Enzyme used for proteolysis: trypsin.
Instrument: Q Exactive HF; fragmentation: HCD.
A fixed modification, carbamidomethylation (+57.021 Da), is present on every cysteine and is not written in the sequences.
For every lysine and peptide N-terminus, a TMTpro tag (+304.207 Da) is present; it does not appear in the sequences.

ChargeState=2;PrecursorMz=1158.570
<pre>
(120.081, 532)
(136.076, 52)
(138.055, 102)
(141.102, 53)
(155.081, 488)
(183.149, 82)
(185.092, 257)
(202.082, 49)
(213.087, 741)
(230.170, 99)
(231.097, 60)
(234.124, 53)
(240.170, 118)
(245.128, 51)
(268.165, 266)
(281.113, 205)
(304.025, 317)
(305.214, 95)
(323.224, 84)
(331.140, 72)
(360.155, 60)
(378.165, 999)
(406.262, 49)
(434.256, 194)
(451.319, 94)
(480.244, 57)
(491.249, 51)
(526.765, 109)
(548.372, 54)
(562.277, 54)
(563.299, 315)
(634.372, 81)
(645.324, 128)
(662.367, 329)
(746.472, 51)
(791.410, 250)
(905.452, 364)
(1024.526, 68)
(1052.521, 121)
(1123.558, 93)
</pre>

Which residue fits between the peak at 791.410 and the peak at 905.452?
Subtraction gives 114.042, which matches the residue mass of asparagine (N) (114.043).

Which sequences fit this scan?
EEVENFASNFSLPGLPDF, 0.99

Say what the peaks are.
  378.165 y3
  213.087 int PD
  120.081 Imm-F
  155.081 int PG
  905.452 b5
  662.367 b3
  563.299 b2
  268.165 int LPG
  185.092 int PD-CO
  791.410 b4
  281.113 y2
  434.256 b1
  645.324 y6
  1052.521 b6
  305.214 intact tag
  1123.558 b7
  634.372 a3
  1024.526 a6
  360.155 y3-H2O
  480.244 int PGLPD
  491.249 y4
  202.082 int SN
  406.262 a1

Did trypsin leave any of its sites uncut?
None.

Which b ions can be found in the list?
b1, b2, b3, b4, b5, b6 and b7.

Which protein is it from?
Serine hydroxymethyltransferase (Shmt1, Q6TXG7), residues 664 to 681.